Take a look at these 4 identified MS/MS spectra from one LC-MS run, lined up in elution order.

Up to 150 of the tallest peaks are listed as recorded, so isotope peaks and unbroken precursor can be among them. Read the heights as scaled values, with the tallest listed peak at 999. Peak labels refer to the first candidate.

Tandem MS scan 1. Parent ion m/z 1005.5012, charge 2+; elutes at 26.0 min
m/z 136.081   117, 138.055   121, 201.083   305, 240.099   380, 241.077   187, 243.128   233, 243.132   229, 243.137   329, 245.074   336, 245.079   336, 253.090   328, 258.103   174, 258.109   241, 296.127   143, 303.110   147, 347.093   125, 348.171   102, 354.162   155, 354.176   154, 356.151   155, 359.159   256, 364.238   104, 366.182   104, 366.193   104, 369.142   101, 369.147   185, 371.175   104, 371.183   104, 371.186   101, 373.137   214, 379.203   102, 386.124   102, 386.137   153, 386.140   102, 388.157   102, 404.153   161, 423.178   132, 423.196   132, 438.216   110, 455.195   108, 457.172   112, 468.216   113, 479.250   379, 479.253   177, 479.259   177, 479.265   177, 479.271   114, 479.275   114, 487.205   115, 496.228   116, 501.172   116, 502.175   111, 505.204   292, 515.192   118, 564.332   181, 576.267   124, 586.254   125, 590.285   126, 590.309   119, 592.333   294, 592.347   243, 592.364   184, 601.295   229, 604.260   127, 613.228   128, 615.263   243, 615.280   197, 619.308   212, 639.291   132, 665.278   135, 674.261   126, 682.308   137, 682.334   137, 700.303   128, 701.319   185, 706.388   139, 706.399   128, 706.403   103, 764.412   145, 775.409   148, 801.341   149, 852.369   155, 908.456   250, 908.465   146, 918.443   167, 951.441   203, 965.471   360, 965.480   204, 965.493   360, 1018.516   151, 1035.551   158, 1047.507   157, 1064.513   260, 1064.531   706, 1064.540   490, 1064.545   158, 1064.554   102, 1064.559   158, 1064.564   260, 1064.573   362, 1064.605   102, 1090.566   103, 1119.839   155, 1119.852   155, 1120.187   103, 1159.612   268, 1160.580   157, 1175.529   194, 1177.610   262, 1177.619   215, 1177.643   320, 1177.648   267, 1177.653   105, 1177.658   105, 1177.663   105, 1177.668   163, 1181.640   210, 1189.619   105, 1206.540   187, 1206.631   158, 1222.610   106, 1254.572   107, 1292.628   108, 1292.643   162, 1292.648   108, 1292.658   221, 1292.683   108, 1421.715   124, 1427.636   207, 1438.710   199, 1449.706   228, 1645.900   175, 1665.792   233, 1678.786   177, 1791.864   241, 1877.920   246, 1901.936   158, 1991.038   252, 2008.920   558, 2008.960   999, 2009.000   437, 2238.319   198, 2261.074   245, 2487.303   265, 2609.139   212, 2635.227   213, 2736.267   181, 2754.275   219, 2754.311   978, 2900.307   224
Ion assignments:
| m/z | ion |
|---|---|
| 364.238 | b3 +ILH |
| 479.259 | b4 +D |
| 592.347 | b5 +I |
| 706.388 | b6 +N |
| 908.456 | b8 +SD |
| 965.471 | b9 +G |
| 1064.540 | b10 +V |
| 1177.619 | b11 +L |
| 1292.643 | b12 +D |
| 1421.715 | b13 +E |
| 1678.786 | b15 +QE |
| 1791.864 | b16 +L |
| 201.083 | y2-H2O |
| 700.303 | y6-H2O |
| 1047.507 | b10-NH3 |
| 1159.612 | b11-H2O |
| 1160.580 | b11-NH3 |
Assignment: ILHDINSDGVLDEQELEA
Conf.: 90%

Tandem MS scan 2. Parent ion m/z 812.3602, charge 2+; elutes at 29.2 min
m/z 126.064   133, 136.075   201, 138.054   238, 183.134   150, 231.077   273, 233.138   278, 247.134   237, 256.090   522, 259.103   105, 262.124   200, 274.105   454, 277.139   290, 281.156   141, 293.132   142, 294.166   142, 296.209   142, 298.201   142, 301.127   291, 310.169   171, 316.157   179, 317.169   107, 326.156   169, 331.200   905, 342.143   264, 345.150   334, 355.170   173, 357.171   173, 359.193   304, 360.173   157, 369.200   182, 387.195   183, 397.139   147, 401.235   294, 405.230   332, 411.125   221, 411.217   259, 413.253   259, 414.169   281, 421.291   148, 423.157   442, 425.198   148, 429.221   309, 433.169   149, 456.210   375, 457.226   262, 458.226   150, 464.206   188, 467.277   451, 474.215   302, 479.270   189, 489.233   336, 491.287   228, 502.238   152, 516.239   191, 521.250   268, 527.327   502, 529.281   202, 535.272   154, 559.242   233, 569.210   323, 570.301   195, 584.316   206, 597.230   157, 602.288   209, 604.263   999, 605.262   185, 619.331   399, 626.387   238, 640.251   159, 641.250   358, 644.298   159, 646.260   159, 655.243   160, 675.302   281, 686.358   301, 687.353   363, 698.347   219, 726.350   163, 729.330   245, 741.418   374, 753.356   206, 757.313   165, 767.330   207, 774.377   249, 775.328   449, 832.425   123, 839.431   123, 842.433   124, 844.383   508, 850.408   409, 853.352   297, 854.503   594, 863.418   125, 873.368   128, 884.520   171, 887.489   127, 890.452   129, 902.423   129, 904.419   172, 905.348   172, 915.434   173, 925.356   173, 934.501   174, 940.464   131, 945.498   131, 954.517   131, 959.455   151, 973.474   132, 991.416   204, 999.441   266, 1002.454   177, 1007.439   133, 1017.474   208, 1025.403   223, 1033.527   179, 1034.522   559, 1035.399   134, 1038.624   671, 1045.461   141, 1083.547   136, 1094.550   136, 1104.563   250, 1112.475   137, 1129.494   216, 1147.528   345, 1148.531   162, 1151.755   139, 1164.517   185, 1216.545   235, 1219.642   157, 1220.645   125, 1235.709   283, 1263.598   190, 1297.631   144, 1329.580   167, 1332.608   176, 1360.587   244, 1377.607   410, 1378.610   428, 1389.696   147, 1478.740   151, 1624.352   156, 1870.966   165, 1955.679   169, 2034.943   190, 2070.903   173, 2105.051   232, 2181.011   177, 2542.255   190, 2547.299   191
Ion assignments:
| m/z | ion |
|---|---|
| 247.134 | y2 +ID |
| 753.356 | y6 |
| 850.408 | y7 +P |
| 274.105 | b3 +GTD |
| 387.195 | b4 +L |
| 474.215 | b5 +S |
| 602.288 | b7 +GA |
| 1147.528 | b12 |
| 1377.607 | b14 +DD |
| 1332.608 | y13-H2O |
| 256.090 | b3-H2O |
| 456.210 | b5-H2O |
| 853.352 | b10-H2O |
| 1129.494 | b12-H2O |
| 136.075 | imm Y |
| 1148.531 | b12 13C |
| 1378.610 | b14 13C |
Assignment: GTDLSGAGDPYLDDID
Conf.: 99%

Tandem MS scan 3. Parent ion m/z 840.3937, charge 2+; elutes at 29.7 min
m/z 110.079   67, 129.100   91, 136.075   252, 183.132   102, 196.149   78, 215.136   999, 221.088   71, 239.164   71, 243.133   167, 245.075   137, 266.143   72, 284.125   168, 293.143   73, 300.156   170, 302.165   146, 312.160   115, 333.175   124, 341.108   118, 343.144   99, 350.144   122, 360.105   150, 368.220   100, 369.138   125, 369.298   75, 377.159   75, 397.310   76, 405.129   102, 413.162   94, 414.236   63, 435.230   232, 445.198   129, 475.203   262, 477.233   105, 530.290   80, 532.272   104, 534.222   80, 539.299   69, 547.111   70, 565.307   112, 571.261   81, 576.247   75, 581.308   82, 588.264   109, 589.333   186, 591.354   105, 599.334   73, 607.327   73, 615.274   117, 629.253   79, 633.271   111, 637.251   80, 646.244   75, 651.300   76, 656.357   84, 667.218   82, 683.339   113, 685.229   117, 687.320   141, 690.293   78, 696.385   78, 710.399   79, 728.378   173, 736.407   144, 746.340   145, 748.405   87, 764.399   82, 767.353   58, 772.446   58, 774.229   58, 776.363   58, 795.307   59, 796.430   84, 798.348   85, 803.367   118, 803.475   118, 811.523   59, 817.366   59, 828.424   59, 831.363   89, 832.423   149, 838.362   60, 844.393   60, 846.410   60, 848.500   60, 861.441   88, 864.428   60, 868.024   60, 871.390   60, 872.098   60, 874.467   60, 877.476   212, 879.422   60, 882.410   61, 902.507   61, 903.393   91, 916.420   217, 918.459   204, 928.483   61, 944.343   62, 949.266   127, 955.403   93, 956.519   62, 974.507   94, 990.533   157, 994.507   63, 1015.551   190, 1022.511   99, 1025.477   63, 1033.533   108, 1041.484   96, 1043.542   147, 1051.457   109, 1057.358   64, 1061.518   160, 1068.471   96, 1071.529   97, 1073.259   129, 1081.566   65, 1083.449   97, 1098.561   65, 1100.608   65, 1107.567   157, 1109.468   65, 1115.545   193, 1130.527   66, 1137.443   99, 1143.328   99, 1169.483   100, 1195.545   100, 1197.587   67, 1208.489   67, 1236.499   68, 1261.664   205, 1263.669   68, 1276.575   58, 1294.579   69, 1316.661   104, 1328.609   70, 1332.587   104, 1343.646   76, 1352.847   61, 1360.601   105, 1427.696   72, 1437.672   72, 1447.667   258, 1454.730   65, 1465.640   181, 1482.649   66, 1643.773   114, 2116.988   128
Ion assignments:
| m/z | ion |
|---|---|
| 215.136 | y2 +PV |
| 916.420 | y8 |
| 1130.527 | y10 +TI |
| 1437.672 | y13 +GYS |
| 243.133 | b2 +LE |
| 300.156 | b3 +G |
| 651.300 | b6 +YST |
| 764.399 | b7 +I |
| 877.476 | b8 +I |
| 1107.567 | b10 +DD |
| 1465.640 | b13 +EDN |
| 312.160 | y3-NH3 |
| 445.198 | b4-H2O |
| 633.271 | b6-H2O |
| 974.507 | b9-H2O |
| 1447.667 | b13-H2O |
| 831.363 | p-H2O++ |
| 360.105 | int. DDE |
| 136.075 | imm Y |
Assignment: LEGYSTIIDDEDNPV
Conf.: 90%

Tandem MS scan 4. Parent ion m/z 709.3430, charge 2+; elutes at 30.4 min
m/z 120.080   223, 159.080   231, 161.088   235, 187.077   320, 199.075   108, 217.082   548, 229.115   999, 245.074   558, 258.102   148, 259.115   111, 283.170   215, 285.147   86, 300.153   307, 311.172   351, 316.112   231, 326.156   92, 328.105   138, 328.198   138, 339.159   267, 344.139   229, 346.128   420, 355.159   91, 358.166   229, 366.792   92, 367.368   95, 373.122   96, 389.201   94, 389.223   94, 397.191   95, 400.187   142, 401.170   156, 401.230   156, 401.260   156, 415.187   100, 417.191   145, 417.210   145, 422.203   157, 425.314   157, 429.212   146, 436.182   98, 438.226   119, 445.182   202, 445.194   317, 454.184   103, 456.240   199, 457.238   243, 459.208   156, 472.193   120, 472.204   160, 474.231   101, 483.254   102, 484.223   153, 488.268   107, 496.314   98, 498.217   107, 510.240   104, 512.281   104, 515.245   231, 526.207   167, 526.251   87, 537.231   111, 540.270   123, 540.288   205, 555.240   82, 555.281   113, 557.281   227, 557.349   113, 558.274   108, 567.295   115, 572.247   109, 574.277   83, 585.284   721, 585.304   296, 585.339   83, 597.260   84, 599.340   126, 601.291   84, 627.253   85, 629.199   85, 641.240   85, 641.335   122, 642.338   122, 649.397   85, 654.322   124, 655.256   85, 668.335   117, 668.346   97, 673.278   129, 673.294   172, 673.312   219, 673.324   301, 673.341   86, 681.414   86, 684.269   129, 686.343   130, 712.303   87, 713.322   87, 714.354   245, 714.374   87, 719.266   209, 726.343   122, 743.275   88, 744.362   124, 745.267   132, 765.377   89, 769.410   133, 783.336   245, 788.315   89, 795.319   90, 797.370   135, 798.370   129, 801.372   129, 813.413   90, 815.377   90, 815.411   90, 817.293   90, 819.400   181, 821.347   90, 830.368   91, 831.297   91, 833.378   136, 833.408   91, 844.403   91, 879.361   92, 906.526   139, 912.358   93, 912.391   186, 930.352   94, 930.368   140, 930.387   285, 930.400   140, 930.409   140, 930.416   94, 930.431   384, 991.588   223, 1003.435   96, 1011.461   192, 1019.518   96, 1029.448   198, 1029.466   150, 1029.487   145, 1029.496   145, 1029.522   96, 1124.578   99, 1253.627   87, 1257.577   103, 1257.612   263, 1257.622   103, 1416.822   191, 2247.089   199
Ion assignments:
| m/z | ion |
|---|---|
| 161.088 | y2 +AA |
| 389.201 | y4 +LD |
| 488.268 | y5 +V |
| 833.378 | y8 +TDE |
| 229.115 | b2 +LD |
| 358.166 | b3 +E |
| 429.212 | b4 +A |
| 585.284 | b6 +GV |
| 686.343 | b7 +T |
| 801.372 | b8 +D |
| 930.409 | b9 +E |
| 1029.466 | b10 +V |
| 1257.577 | b12 +LD |
| 258.102 | y3-H2O |
| 714.354 | y7-H2O |
| 815.377 | y8-H2O |
| 567.295 | b6-H2O |
| 668.335 | b7-H2O |
| 783.336 | b8-H2O |
| 912.391 | b9-H2O |
| 1011.461 | b10-H2O |
| 1124.578 | b11-H2O |
| 557.281 | a6 |
| 300.153 | int. LDA |
| 316.112 | int. DEA |
| 344.139 | int. DEV |
| 346.128 | int. TDE |
| 445.194 | int. VTDE |
Assignment: LDEAGVTDEVLDAA
Conf.: 99%

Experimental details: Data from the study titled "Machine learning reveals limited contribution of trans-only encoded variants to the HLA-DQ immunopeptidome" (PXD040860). Species sampled: Homo sapiens. Digestion protocol: none (no protease). Spectrometer: TripleTOF 5600.